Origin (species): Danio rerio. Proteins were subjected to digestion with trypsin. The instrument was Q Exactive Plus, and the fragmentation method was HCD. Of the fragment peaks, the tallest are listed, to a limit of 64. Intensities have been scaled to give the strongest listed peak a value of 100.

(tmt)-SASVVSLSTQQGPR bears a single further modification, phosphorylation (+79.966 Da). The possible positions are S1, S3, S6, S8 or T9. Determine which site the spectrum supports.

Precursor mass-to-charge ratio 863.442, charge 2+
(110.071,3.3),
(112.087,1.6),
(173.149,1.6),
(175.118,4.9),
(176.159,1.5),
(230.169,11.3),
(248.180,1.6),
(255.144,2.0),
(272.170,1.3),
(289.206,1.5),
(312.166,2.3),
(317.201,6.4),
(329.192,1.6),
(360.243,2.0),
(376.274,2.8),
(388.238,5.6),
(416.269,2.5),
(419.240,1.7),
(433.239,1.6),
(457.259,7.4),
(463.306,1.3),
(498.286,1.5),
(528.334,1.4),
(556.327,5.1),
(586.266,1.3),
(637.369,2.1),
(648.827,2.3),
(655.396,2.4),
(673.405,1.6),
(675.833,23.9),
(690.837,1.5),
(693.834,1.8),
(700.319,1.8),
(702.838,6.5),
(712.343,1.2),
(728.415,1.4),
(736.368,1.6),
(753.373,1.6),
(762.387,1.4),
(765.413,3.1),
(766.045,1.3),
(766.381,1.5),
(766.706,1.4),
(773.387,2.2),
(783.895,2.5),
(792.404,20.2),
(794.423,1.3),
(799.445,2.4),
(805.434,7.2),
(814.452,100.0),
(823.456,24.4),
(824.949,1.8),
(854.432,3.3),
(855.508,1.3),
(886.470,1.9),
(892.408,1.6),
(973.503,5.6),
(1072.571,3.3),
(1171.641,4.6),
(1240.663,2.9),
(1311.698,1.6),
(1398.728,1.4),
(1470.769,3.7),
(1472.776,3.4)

The modification resides on S3; written in full, (tmt)-SAS(ph)VVSLSTQQGPR. Modification at S3 explains b(1) at 317.201 and b(2) at 388.238; modification at S1 does not. b(5) at 753.373, y(9) at 973.503 and y(10) at 1072.571 can be matched with the modification on S3, but not with it on S6. y(7) at 773.387, y(9) at 973.503 and y(10) at 1072.571 can be explained by S3 but not by S8.

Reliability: 99%
Labelled peaks: {"814.452": "precursor-98^2+", "230.169": "cleaved tag", "317.201": "b(1)", "388.238": "b(2)", "973.503": "y(9)", "556.327": "b(4)-98", "175.118": "y(1)", "1171.641": "y(11)", "854.432": "precursor-18^2+", "1072.571": "y(10)", "1240.663": "y(12)-98", "655.396": "b(5)-98", "312.166": "y(3)-17", "773.387": "y(7)", "255.144": "y(2)-17", "360.243": "a(2)", "886.470": "y(8)", "753.373": "b(5)", "329.192": "y(3)", "1311.698": "y(13)-98", "112.087": "imm R-17", "289.206": "a(1)", "855.508": "b(7)-98", "272.170": "y(2)"}